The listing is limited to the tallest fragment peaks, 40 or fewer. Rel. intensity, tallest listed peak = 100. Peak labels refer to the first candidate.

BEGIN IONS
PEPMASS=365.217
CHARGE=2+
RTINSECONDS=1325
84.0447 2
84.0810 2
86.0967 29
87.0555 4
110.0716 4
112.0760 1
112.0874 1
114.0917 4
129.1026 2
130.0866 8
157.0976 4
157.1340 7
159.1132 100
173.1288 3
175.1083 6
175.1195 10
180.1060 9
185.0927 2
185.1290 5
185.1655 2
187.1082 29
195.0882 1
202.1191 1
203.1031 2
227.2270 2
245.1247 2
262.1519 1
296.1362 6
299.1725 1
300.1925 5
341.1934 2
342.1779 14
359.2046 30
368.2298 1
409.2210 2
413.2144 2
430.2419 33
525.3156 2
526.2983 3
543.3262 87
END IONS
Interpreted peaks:
175.1195 y1 +R
262.1519 y2 +S
359.2046 y3 +P
430.2419 y4 +A
543.3262 y5 +L
187.1082 b2 +SV
300.1925 b3 +L
245.1247 y2-NH3
341.1934 y3-H2O
342.1779 y3-NH3
413.2144 y4-NH3
525.3156 y5-H2O
526.2983 y5-NH3
159.1132 a2
157.0976 int(PS-CO)
157.1340 int(LA-CO)
185.0927 int(PS)
185.1290 int(LA)
86.0967 Imm-L/I
112.0874 Imm-R-NH3
Candidate sequences:
  SVLAPSR (confident, 99%)
PTMs: none | Chemical formula: C31H56N10O10 | Calculated monoisotopic mass: 728.4181 Da | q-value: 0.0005 | From protein: Death-associated protein-like 1 homolog (dap1b, Q9I9N0) | Protein positions: 51-57 | Protein's organism: Danio rerio | Measured neutral mass: 728.419 Da

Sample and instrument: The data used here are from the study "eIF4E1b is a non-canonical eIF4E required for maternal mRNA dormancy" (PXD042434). Sampled organism(s): Danio rerio. The protein sample was treated with trypsin for digestion. The experiment used HCD for fragmentation.